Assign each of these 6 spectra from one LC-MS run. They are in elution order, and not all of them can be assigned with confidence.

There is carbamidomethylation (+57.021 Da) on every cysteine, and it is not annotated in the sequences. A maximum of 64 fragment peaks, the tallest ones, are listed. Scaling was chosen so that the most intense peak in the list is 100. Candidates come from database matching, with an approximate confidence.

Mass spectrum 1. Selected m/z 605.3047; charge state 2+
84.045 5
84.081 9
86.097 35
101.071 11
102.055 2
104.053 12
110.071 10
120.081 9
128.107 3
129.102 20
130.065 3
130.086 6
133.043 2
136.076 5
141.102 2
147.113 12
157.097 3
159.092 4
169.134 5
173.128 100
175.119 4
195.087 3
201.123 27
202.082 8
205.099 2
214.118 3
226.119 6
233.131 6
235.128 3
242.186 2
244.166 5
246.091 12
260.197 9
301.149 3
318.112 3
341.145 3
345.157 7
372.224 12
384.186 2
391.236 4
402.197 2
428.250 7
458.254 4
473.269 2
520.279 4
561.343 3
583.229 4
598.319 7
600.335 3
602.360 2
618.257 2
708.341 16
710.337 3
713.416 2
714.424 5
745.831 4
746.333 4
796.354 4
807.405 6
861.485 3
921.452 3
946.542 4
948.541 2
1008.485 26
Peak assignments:
* 147.113 = y1
* 260.197 = y2
* 391.236 = y3
* 520.279 = y4
* 708.341 = y6
* 807.405 = y7
* 921.452 = y8
* 1008.485 = y9
* 201.123 = b2
* 402.197 = b4
* 129.102 = y1-H2O
* 130.086 = y1-NH3
* 242.186 = y2-H2O
* 384.186 = b4-H2O
* 173.128 = a2
* 157.097 = internal VG
* 202.082 = internal SN
* 214.118 = internal NV
* 301.149 = internal VSN
* 318.112 = internal GME
* 84.045 = imm. E-H2O
* 84.081 = imm. K-NH3
* 86.097 = imm. L/I
* 102.055 = imm. E
* 104.053 = imm. M
Ranked matches:
  TVSNVGMEMLK with an M+1 precursor 99%
Backbone bonds with an ion: 8 of 10

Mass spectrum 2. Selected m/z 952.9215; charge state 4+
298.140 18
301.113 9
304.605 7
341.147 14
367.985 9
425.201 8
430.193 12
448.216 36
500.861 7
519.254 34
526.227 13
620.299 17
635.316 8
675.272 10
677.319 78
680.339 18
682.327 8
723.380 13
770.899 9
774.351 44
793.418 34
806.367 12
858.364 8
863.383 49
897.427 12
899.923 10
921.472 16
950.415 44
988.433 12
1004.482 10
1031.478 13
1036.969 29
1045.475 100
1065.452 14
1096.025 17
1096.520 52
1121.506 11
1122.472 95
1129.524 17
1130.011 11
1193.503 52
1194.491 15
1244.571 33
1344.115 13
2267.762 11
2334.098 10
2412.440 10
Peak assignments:
* 448.216 = y4
* 519.254 = y5
* 620.299 = y6
* 677.319 = y7
* 806.367 = y8
* 863.383 = y9
* 950.415 = y10
* 1065.452 = y11
* 1122.472 = y12
* 1193.503 = y13
* 430.193 = b4
* 680.339 = b6
* 793.418 = b7
* 921.472 = b8
* 1045.475 = b19++
* 1129.524 = b21++
* 1036.969 = b19-NH3++
* 301.113 = internal DGQ
* 341.147 = internal PAGD
* 526.227 = internal PAGDGQ
Ranked matches:
  SNDLLHIQWTGSNSHNNGNPAGDGQAGDSGEGTAGTDR with an M+1 precursor 85%
Backbone bonds with an ion: 16 of 37

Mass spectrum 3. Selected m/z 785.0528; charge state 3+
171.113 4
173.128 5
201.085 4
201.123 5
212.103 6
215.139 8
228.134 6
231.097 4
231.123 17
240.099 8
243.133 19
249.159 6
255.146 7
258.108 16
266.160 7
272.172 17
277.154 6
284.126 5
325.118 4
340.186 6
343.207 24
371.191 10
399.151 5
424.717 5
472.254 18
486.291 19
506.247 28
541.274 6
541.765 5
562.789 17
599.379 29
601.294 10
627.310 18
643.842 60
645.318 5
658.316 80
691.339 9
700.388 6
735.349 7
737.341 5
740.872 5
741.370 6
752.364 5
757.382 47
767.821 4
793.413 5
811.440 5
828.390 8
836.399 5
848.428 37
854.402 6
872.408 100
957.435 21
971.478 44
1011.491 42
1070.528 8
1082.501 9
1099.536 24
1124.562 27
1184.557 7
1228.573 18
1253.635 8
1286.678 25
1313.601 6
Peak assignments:
* 272.172 = y2
* 343.207 = y3
* 472.254 = y4
* 601.294 = y5
* 658.316 = y6
* 757.382 = y7
* 872.408 = y8
* 971.478 = y9
* 1099.536 = y10
* 1228.573 = y11
* 266.160 = b2
* 735.349 = b7
* 848.428 = b8
* 424.717 = b8++
* 1011.491 = b9
* 506.247 = b9++
* 1124.562 = b10
* 562.789 = b10++
* 627.310 = b11++
* 691.339 = b12++
* 740.872 = b13++
* 255.146 = y2-NH3
* 854.402 = y8-H2O
* 1082.501 = y10-NH3
* 541.274 = y10-H2O++
* 541.765 = y10-NH3++
* 201.085 = internal EA
* 215.139 = internal LE-CO
* 228.134 = internal QV
* 240.099 = internal EQ-H2O
* 243.133 = internal LE
* 249.159 = internal LY-CO
* 258.108 = internal EQ
* 277.154 = internal LY
* 371.191 = internal LEQ
* 399.151 = internal PDAD
* 741.370 = b13++ 13C
Ranked matches:
  KHPDADALYLEQVDVGEEAPR with an M+1 precursor 99%
Backbone bonds with an ion: 14 of 20

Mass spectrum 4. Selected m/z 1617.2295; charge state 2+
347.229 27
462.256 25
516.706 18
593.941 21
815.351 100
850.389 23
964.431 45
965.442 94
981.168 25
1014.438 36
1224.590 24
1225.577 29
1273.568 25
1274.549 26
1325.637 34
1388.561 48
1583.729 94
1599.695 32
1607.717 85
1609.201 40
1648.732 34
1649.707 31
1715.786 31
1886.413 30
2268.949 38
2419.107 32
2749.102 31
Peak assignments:
* 347.229 = y3
* 462.256 = y4
* 850.389 = y7
* 964.431 = y8
* 1224.590 = y10
* 1325.637 = y11
* 1583.729 = y13
* 815.351 = b7
* 1014.438 = b9
* 1273.568 = b11
* 1388.561 = b12
* 1648.732 = b14
* 1607.717 = parent-NH3++
* 965.442 = y8 13C
Ranked matches:
  KAQEENDAQMQDFIEETFLNEQMDSIK with an M+2 precursor 90%
Backbone bonds with an ion: 11 of 26

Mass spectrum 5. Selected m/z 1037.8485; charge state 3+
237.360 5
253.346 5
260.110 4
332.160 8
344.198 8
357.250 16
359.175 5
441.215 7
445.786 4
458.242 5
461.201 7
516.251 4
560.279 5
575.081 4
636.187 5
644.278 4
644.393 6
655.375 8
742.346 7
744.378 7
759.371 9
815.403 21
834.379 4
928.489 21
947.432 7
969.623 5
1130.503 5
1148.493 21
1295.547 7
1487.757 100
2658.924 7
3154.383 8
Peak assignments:
* 357.250 = y3
* 655.375 = y6
* 815.403 = y7
* 928.489 = y8
* 1487.757 = y13
* 744.378 = y13++
* 260.110 = b2
* 359.175 = b3
* 458.242 = b4
* 759.371 = b7
* 1148.493 = b10
* 1295.547 = b11
* 441.215 = b4-NH3
* 742.346 = b7-NH3
* 332.160 = internal PAY
* 461.201 = internal PAYE
Ranked matches:
  QMVVSDVMEEFLTIPAYEVLCNPSPKL with an M+2 precursor 90%
Backbone bonds with an ion: 11 of 26

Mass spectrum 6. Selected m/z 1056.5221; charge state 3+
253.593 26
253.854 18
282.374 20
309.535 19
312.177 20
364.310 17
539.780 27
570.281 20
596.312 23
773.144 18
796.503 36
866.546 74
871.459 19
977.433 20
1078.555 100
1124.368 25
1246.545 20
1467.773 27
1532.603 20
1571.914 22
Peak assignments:
* 312.177 = y2
* 1078.555 = y9
* 539.780 = y9++
* 596.312 = y10++
* 570.281 = internal PLTEE
Ranked matches:
  SFPLTEELWLSWIEDELPLACIPDHR with an M+1 precursor 60%

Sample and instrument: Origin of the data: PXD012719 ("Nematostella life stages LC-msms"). The material is from Nematostella vectensis. The study compares proteomes, especially toxin abundances, across life stages of the sea anemone Nematostella vectensis. Unfertilized eggs (4 replicates) were re-run separately from other stages to avoid carry-over of abundant adult toxins, and one adult female sample was re-run for comparability with the earlier dataset. Proteins were proteolysed with trypsin. The peptide ions were fragmented by HCD; the mass spectrometer was Q Exactive.